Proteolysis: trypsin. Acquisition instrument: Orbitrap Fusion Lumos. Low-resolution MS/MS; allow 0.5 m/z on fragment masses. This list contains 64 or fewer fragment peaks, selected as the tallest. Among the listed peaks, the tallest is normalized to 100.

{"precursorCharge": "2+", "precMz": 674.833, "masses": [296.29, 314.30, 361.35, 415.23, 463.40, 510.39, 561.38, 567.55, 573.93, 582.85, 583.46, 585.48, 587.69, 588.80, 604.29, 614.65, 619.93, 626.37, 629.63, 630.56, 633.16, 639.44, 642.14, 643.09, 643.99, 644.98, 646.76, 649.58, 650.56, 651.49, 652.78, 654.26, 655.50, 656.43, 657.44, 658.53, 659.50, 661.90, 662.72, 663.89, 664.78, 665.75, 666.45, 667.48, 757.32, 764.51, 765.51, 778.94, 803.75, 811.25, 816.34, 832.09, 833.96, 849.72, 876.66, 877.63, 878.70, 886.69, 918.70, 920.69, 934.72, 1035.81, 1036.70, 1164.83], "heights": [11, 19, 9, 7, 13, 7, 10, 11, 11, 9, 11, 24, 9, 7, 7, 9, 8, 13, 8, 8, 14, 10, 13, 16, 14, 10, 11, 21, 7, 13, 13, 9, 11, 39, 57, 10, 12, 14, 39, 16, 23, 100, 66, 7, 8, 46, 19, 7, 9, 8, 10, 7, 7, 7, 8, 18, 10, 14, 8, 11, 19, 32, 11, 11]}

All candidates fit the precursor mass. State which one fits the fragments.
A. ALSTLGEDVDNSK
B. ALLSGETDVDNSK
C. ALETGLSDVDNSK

C, ALETGLSDVDNSK. Matched b and y ions per candidate: 5 for A, 5 for B and 12 for C.

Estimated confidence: 99%
Explained peaks: b3-H2O at 296.29; b3 at 314.30; y4 at 463.40; b6-H2O at 567.55; b6 at 585.48; y12(2+) at 639.44; y6-H2O at 659.50; parent-H2O(2+) at 665.75; y7 at 764.51; y7 13C at 765.51; y8 at 877.63; y8 13C at 878.70; b9 at 886.69; y9 at 934.72; y10 at 1035.81; y10 13C at 1036.70; y11 at 1164.83